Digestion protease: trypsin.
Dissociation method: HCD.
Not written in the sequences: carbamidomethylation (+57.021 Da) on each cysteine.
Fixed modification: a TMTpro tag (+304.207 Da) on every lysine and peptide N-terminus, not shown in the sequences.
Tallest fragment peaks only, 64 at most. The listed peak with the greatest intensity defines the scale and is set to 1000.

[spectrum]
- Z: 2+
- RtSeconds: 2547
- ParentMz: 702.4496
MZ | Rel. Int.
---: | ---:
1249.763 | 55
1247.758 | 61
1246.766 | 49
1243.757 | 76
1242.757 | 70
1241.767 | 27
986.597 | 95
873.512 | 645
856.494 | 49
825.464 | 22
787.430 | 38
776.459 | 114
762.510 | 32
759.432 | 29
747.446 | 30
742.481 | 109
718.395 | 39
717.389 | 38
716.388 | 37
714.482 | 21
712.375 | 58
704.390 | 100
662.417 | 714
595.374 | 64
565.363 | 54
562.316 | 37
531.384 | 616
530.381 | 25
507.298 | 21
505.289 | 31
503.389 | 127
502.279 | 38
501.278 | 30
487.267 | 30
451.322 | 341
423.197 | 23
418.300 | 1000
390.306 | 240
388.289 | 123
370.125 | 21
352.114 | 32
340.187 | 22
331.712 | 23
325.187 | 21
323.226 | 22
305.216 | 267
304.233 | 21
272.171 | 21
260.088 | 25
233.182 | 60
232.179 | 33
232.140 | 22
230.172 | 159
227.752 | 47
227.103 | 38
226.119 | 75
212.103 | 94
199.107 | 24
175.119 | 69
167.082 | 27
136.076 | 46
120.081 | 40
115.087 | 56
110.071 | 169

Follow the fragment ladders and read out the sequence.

Given a precursor m/z of 702.4496 and a charge of 2+, the neutral mass equals 1402.885 Da.

Reading the y ions from the C-terminus, with water plus a proton (19.018) as the start:
y1 451.322: +432.304 = K(+304.21)
y2 565.363: +114.041 = N
y3 662.417: +97.054 = P
y4 776.459: +114.042 = N
y5 873.512: +97.053 = P
y6 986.597: +113.085 = L/I
What remains between the final y ion and the whole peptide (MH+)? 417.29 = L/I with the terminal +304.21

The b series is read from the N-terminus and starts from a proton (1.007):
b1 418.300: +417.293 = L/I with the terminal +304.21
b2 531.384: +113.084 = L/I
b4 742.481: +211.097 = maybe N + P; order not shown
Last b ion to whole peptide (MH+, less water): 643.40 = an unread stretch

The peptide in the match is LIPNPNK, at 1402.879 Da by calculation. The steps do not tell L from I, so the letters chosen there are not shown by the ladders.

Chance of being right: 0.99
Annotation:
mz,ion
212.103,internal PN
305.216,tag ion
325.187,internal IPN
390.306,a1
418.300,b1
423.197,internal PNPN
451.322,y1
503.389,a2
531.384,b2
565.363,y2
662.417,y3
714.482,a4
742.481,b4
759.432,y4-NH3
776.459,y4
856.494,y5-NH3
873.512,y5
986.597,y6